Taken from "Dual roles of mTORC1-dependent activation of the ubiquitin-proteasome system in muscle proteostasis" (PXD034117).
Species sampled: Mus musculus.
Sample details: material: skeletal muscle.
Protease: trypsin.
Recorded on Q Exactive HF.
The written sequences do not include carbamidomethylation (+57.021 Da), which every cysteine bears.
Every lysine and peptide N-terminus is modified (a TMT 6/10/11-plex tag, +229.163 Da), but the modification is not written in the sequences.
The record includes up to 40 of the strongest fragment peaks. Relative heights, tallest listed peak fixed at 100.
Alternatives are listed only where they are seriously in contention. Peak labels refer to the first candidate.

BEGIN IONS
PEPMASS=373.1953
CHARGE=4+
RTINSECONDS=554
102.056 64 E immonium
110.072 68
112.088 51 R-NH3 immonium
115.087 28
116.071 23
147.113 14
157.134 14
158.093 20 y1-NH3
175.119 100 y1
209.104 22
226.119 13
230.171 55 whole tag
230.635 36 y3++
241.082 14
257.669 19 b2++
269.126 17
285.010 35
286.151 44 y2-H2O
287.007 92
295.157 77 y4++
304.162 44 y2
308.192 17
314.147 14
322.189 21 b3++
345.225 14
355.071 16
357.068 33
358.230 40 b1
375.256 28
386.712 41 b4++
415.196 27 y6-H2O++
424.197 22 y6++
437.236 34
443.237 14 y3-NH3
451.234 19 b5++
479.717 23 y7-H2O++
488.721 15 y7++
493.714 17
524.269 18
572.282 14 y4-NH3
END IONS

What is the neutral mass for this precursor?
It comes to 1488.752 Da, via (m/z − 1.00728) × 4.

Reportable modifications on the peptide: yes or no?
The answer is no.

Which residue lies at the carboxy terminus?
Arginine (R).

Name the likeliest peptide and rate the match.
QREEEERER (high, 99%)

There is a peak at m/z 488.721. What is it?
The peak at m/z 488.721 belongs to y7++, i.e. the last 7 residues (EEEERER), charge 2+.

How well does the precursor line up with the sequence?
The calculated value is m/z 373.1944, and the resulting error is +2.5 ppm.

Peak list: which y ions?
y1, y2, y3, y4, y6 and y7.